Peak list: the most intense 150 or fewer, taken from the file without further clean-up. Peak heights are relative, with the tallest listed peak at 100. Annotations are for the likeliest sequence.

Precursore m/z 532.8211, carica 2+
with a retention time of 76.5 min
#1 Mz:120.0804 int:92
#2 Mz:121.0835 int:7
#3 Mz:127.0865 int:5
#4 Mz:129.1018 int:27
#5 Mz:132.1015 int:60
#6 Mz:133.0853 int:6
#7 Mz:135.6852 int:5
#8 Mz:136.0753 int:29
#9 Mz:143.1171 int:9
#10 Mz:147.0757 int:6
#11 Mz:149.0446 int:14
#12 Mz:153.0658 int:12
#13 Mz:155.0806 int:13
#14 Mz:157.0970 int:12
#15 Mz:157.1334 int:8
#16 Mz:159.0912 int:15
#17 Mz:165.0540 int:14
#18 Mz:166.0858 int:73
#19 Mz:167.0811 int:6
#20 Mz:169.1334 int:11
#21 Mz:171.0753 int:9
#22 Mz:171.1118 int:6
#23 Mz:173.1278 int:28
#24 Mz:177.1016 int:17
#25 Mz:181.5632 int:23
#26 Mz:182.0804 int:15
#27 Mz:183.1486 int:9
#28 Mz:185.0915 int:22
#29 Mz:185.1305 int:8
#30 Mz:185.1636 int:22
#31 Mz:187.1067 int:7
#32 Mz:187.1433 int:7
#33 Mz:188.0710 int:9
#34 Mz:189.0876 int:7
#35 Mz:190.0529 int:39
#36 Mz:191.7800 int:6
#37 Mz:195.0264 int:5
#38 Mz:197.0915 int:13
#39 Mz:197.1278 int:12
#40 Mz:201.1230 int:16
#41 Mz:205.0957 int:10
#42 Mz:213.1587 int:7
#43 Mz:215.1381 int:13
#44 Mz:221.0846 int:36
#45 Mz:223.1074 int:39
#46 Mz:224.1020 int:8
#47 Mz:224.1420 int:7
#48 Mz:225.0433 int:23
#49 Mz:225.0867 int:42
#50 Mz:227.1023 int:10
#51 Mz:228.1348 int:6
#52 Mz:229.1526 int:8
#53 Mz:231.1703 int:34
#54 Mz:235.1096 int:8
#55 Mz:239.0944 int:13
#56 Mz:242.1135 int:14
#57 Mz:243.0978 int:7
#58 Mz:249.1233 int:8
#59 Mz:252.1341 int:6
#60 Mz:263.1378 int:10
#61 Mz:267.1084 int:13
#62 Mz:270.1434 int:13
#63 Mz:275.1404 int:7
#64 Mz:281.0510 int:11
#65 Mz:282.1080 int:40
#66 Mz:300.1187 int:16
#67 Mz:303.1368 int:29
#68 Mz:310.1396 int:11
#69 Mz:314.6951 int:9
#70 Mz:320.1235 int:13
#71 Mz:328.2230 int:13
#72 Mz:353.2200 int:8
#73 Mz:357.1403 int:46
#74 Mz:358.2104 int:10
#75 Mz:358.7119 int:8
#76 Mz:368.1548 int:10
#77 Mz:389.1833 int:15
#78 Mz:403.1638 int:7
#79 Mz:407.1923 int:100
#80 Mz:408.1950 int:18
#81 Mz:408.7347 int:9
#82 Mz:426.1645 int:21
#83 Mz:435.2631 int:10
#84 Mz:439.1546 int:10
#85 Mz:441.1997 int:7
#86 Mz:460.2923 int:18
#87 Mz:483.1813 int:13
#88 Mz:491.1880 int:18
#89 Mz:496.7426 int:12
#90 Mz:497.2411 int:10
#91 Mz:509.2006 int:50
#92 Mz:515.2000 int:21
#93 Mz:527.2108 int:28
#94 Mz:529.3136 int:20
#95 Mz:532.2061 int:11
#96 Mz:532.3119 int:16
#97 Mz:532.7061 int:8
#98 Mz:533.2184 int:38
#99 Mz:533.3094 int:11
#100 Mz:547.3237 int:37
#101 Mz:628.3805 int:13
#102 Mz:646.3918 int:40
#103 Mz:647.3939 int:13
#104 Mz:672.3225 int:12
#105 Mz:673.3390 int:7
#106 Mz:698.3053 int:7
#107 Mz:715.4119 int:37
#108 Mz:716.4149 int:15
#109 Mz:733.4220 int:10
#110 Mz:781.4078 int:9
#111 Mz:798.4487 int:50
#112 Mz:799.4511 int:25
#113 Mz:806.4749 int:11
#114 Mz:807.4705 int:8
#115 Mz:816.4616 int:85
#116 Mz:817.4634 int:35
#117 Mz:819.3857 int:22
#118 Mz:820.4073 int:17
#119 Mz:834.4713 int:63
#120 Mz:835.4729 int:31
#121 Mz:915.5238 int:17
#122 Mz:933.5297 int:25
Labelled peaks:
132.10 y1
231.17 y2
460.29 b4
547.32 b5
646.39 b6
733.42 b7
834.47 b8
213.16 y2-18
529.31 b5-18
628.38 b6-18
314.70 b6-18^2
715.41 b7-18
358.21 b7-18^2
816.46 b8-18
408.73 b8-18^2
915.52 b9-18
806.47 a8
120.08 immonium F
121.08 immonium F iso1
358.71 b7-18^2 iso1
647.39 b6 iso1
716.41 b7-18 iso1
817.46 b8-18 iso1
835.47 b8 iso1
Proposed peptide: KFLASVSTVL
Confidence: almost certain
Lower-ranked matches: none in contention
Modified residues: none
Molecular formula: C50H85N11O14
Monoisotopic mass: 1063.6277 Da
Mass error: -0.1 ppm
Backbone bonds with an ion: 6 of 9
From protein: Hemoglobin subunit alpha (HBA1, P69905)
Position in protein: 128-137
Measured neutral mass: 1063.628 Da
Peptide ends: one end was not made by the enzyme

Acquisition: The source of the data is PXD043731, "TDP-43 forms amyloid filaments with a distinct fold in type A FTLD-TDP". Organism: Homo sapiens. Sarkosyl-insoluble, pronase-treated TDP-43 filaments dissolved in HFIP, reduced, alkylated, chymotrypsin-digested, STAGE-tip fractionated; nanoLC C18 (HSS T3) on Orbitrap Eclipse, DDA HCD MS2. Proteolysis: chymotrypsin. MS2 spectra: HCD, acquired on Orbitrap Eclipse.